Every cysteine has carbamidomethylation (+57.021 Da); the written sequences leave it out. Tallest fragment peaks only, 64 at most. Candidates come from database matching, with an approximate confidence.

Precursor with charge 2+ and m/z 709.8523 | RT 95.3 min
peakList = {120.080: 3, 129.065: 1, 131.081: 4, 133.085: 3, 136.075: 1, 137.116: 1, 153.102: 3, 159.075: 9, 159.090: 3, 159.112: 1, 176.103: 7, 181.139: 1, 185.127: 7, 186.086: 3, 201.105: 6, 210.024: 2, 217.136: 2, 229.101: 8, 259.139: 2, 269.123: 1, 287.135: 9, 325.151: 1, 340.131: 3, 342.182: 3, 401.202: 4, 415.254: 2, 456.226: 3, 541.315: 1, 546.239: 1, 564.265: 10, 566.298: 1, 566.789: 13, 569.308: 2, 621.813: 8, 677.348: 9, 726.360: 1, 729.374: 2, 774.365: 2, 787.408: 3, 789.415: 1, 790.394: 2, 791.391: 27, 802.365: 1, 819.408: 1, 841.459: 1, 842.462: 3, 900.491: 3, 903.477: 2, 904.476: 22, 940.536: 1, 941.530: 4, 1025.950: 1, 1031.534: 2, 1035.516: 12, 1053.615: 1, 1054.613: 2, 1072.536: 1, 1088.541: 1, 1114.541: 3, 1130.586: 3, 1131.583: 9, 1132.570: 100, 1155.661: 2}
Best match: TGQPMINLYTDR[Label:13C(6)15N(4)] 99%
PTMs: a heavy SILAC label on R12
Chemical formula: C54[13C]6H97N13[15N]4O20S
Monoisotopic mass: 1417.6899 Da
Precursor mass error: +0.1 ppm
Cleavages seen: 9 of 11
From protein: RNA-binding protein FUS (FUS, P35637)
Residues: 317-328
Taxon: Homo sapiens
Observed mass: 1417.690 Da
Explained peaks:
185.127  y1
401.202  y3
564.265  y4
677.348  y5
791.391  y6
904.476  y7
1035.516  y8
1132.570  y9
566.789  y9²⁺
159.075  b2
287.135  b3
774.365  y6-NH3
621.813  y10-H2O²⁺
269.123  b3-H2O
131.081  a2
259.139  a3
186.086  internal-GQ
201.105  internal-PM-CO
229.101  internal-PM
342.182  internal-PMI
456.226  internal-PMIN
569.308  internal-PMINL
136.075  immonium Y

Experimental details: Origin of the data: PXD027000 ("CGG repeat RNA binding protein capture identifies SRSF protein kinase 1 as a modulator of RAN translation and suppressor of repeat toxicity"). Sampled organism(s): Homo sapiens. The study captures proteins bound to CGG repeat RNA inside cells to find regulators of repeat-associated non-AUG (RAN) translation in FXTAS. HEK293T cells were SILAC-labelled, with light cells expressing a PP7-tagged AUG-nLuc control RNA, medium cells a CGG100 repeat RNA and heavy cells a GGGGCC70 repeat RNA. Tagged RNAs were pulled down via FLAG-tagged PP7 coat protein under basal conditions or after thapsigargin-induced stress, in two independent experiments. Experimental condition: strain: HEK293T; material: cells; extract: FLAG pull-down of PP7-tagged RNA. Peptides were generated by digestion with trypsin. Acquisition: HCD on Orbitrap Fusion.